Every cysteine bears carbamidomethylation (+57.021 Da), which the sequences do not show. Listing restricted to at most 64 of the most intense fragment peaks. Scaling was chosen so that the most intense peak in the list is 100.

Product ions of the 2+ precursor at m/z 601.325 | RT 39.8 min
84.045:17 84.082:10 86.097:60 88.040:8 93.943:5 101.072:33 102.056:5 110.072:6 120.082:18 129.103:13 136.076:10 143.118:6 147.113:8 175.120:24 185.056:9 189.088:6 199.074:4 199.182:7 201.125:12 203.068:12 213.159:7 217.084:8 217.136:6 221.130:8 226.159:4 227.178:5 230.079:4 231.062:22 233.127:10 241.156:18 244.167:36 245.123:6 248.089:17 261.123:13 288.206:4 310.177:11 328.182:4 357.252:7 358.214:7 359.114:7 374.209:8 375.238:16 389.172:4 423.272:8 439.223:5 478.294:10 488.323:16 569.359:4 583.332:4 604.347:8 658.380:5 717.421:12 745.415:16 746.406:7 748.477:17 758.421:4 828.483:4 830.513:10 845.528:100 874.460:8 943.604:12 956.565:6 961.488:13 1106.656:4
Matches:
1) [Formyl]-LVSESSDVLPK (confidence 85%)
PTMs: formylation on the N-terminus; Elemental formula: C52H88N12O20; Explained intensity: 33%; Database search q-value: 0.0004; Protein's organism: Homo sapiens; Precursor neutral mass: 1200.635 Da; Order not fixed by the main ion series: L1-V2, S6-V8
Assignments: 147.11 [y(1)] | 244.17 [y(2)] | 357.25 [y(3)] | 658.38 [y(6)] | 745.42 [y(7)] | 874.46 [y(8)] | 961.49 [y(9)] | 241.16 [b(2)] | 129.10 [y(1)-H2O] | 226.16 [y(2)-H2O] | 310.18 [b(3)-H2O] | 439.22 [b(4)-H2O] | 213.16 [a(2)] | 389.17 [int. SSDV] | 84.05 [imm. E-H2O] | 84.08 [imm. K-NH3] | 86.10 [imm. L/I] | 88.04 [imm. D] | 102.06 [imm. E]

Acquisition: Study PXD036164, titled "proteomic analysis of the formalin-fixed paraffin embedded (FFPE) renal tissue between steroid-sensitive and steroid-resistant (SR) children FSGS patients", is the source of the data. Derived from Homo sapiens. Sample conditions: material: kidney biopsy, formalin-fixed paraffin-embedded; clinical group: focal segmental glomerulosclerosis (children). Digestion: trypsin. Peptides were fragmented with HCD and the spectra were recorded on Q Exactive HF.